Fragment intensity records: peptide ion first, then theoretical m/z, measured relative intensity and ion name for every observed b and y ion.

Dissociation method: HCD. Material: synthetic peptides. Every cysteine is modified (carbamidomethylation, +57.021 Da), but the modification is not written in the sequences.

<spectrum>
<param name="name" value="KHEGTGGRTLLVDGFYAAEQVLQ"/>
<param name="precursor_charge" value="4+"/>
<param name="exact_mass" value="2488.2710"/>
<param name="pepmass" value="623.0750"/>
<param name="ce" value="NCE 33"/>
<mass>147.0764 260.1605 266.1612 359.2289 395.2037 455.5809 474.5880 487.2875 519.2780 523.6108 575.8200 577.9653 601.6443 616.3301 625.3542 668.3376 682.8677 687.3672 711.3784 744.0466 758.4043 784.9126 866.4443 901.9628 937.4814 1002.0027 1066.0320 1115.5662</mass>
<rel_int>999 370 50 30 20 30 30 20 30 20 120 50 80 20 90 10 90 20 460 20 20 609 250 200 140 80 80 20</rel_int>
<annotation>"y1" "y2" "b2" "y3" "b3" "b13^3+" "b14^3+" "y4" "b10^2+" "b15^3+" "b11^2+" "b16^3+" "b17^3+" "y5" "b12^2+" "b19^3+" "b13^2+" "y6" "b14^2+" "b21^3+" "y7" "b15^2+" "b16^2+" "b17^2+" "b18^2+" "b19^2+" "b20^2+" "b21^2+"</annotation>
</spectrum>

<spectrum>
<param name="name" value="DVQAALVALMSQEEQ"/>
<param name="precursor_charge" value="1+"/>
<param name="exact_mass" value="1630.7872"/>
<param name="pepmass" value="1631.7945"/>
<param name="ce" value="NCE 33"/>
<mass>147.0764 215.1026 276.1190 343.1612 414.1983 485.2354 533.2202 598.3195 620.2522 697.3879 751.2927 768.4250 881.5091 935.4139 1012.5496</mass>
<rel_int>50 20 30 130 260 749 30 839 60 739 30 999 360 40 70</rel_int>
<annotation>"y1" "b2" "y2" "b3" "b4" "b5" "y4" "b6" "y5" "b7" "y6" "b8" "b9" "y8" "b10"</annotation>
</spectrum>

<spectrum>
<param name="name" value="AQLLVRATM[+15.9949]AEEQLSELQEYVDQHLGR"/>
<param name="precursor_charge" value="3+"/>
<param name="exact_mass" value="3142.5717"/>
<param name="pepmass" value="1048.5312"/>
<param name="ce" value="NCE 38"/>
<mass>175.1190 200.1030 232.1404 313.1870 345.2245 426.2711 427.2664 482.2834 525.3395 536.3026 610.3420 665.3452 681.4406 725.3689 752.4777 824.4373 829.4326 853.5254 987.5007 1000.5608 1071.5979 1116.5432 1200.6405 1244.6018 1329.6831 1331.6550 1357.6859 1359.6613 1457.7417 1486.7285 1573.7605 1686.8446</mass>
<rel_int>290 679 320 420 190 80 50 270 40 50 999 90 110 370 70 340 50 110 370 110 120 440 160 280 250 70 190 100 70 100 160 40</rel_int>
<annotation>"y1" "b2" "y2" "b3" "y3" "b4" "b8^2+" "y4" "b5" "b10^2+" "y5" "b12^2+" "b6" "y6" "b7" "y7" "b15^2+" "b8" "y8" "b9" "b10" "y9" "b11" "y10" "b12" "b23^2+" "y11" "y23^2+" "b13" "y12" "y13" "y14"</annotation>
</spectrum>

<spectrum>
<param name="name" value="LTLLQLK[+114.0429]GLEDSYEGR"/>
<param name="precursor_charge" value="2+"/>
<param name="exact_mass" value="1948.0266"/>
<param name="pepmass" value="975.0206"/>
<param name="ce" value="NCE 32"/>
<mass>175.1190 215.1390 232.1404 328.2231 361.1830 441.3072 524.2463 569.3657 611.2784 682.4498 690.8413 726.3053 754.8706 811.4127 855.3479 867.9547 918.4785 924.5877 968.4319 1025.4534 1267.5913 1380.6754 1508.7340 1621.8180</mass>
<rel_int>40 120 130 150 40 90 40 100 240 70 50 160 50 50 210 30 60 60 130 999 519 390 210 80</rel_int>
<annotation>"y1" "b2" "y2" "b3" "y3" "b4" "y4" "b5" "y5" "b6" "y11^2+" "y6" "y12^2+" "y13^2+" "y7" "y14^2+" "y15^2+" "b7" "y8" "y9" "y10" "y11" "y12" "y13"</annotation>
</spectrum>

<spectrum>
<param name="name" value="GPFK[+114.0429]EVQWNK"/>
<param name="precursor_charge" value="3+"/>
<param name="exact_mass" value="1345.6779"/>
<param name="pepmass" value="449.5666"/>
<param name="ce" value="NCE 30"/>
<mass>147.1128 155.0815 261.1557 272.6476 288.1505 302.1499 337.1689 337.6847 386.7030 402.2060 447.2350 523.2749 544.2878 575.2936 596.8091 645.3355 673.3304 674.3621 772.3988 803.4046 900.4574</mass>
<rel_int>320 579 589 60 60 180 50 50 30 50 999 110 220 699 150 110 490 490 180 360 20</rel_int>
<annotation>"y1" "b2" "y2" "b4^2+" "y4^2+" "b3" "b5^2+" "y5^2+" "b6^2+" "y6^2+" "y3" "y7^2+" "b4" "y4" "y8^2+" "y9^2+" "b5" "y5" "b6" "y6" "b7"</annotation>
</spectrum>

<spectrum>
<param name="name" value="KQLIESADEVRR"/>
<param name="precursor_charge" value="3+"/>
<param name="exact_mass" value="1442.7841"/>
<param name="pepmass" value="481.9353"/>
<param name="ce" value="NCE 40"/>
<mass>175.1190 215.6479 257.1608 280.1692 331.2201 337.6826 370.2449 373.2012 416.7172 430.2885 481.2385 483.3289 537.7805 559.3311 594.3226 658.3519 674.3580 745.3951 832.4272 961.4697 1014.5102 1074.5538</mass>
<rel_int>940 294 132 690 44 59 103 73 661 132 455 29 793 250 999 441 73 59 132 162 73 59</rel_int>
<annotation>"y1" "y3^2+" "b2" "y4^2+" "y2" "y5^2+" "b3" "y6^2+" "y7^2+" "y3" "y8^2+" "b4" "y9^2+" "y4" "y10^2+" "y11^2+" "y5" "y6" "y7" "y8" "b9" "y9"</annotation>
</spectrum>